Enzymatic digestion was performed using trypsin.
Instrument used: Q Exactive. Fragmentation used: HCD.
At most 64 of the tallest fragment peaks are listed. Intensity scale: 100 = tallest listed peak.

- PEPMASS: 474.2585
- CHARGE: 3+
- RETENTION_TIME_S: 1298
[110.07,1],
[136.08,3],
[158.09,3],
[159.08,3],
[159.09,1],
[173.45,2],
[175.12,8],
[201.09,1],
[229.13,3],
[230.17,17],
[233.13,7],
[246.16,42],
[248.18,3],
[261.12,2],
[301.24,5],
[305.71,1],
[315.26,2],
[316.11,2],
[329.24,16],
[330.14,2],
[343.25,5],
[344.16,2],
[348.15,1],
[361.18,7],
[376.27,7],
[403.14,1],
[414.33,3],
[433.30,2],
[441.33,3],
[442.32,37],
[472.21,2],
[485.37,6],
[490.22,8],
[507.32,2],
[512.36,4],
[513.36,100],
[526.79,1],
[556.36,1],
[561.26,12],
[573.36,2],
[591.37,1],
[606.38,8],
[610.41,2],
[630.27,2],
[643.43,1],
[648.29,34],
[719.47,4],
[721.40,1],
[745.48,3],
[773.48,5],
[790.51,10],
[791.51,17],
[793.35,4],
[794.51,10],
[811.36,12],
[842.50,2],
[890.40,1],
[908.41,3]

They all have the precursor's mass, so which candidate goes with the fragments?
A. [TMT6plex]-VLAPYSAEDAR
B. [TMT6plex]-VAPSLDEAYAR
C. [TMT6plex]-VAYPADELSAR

The answer is A.

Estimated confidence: 0.99
Annotated peaks:
imm(Y): 136.08
y1-NH3: 158.09
int SA: 159.08
y1: 175.12
int AE: 201.09
y2-NH3: 229.13
cleaved tag: 230.17
int PY-CO: 233.13
y2: 246.16
int PY: 261.12
a1: 301.24
int AED: 316.11
b1: 329.24
int PYS-H2O: 330.14
y3-NH3: 344.16
int PYS: 348.15
y3: 361.18
int SAED: 403.14
a2: 414.33
b2: 442.32
y4-H2O: 472.21
a3: 485.37
y4: 490.22
b3: 513.36
y5: 561.26
b4: 610.41
y6: 648.29
a5: 745.48
b5: 773.48
y7-H2O: 793.35
y7: 811.36
b6-H2O: 842.50
y8-H2O: 890.40
y8: 908.41